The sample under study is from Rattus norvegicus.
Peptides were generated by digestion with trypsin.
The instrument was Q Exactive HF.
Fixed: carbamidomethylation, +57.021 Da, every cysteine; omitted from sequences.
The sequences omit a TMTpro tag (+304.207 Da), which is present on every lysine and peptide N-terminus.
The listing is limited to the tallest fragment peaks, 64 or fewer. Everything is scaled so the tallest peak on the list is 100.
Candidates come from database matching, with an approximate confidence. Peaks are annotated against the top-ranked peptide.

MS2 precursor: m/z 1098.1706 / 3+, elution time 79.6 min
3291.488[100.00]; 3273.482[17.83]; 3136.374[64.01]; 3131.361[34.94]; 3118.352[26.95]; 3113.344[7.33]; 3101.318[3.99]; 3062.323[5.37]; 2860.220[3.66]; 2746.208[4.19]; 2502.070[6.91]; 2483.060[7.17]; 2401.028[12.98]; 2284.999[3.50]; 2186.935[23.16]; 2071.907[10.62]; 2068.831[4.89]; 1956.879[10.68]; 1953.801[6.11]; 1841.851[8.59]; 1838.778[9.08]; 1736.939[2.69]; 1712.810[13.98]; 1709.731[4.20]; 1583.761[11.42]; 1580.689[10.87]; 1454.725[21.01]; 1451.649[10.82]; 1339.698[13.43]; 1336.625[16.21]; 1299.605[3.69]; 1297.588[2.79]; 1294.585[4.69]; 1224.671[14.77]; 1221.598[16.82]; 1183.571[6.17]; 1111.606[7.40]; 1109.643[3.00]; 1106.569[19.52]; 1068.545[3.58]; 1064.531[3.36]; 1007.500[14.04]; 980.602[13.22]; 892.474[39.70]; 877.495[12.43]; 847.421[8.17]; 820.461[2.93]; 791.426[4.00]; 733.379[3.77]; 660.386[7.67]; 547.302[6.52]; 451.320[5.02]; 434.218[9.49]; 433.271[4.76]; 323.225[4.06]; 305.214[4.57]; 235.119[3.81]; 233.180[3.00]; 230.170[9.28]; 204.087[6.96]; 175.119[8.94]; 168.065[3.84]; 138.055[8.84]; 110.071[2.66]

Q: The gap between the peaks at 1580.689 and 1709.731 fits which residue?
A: Gap 129.042: glutamate (E), residue mass 129.043.

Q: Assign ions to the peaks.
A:
y1 175.119
y3 434.218
y4 547.302
y5 660.386
y6 791.426
y7 892.474
y8 1007.500
y9 1106.569
y10 1221.598
y11 1336.625
y12 1451.649
y13 1580.689
y14 1709.731
y15 1838.778
y16 1953.801
y17 2068.831
y21 2860.220
b1 433.271
b3 980.602
b4 1109.643
b5 1224.671
b6 1339.698
b7 1454.725
b8 1583.761
b9 1712.810
b10 1841.851
b11 1956.879
b12 2071.907
b13 2186.935
b15 2401.028
b16 2502.070
b18 2746.208
tag ion 305.214

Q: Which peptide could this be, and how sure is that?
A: {"QKDEDDDEEEDDDVDTMLIMQR": "confident, 99%"}

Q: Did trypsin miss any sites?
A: 1 missed, following K2.

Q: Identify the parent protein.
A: Afadin (Afdn, O35889), residues 1580 to 1601 (not unique: other genes encoding it, 1).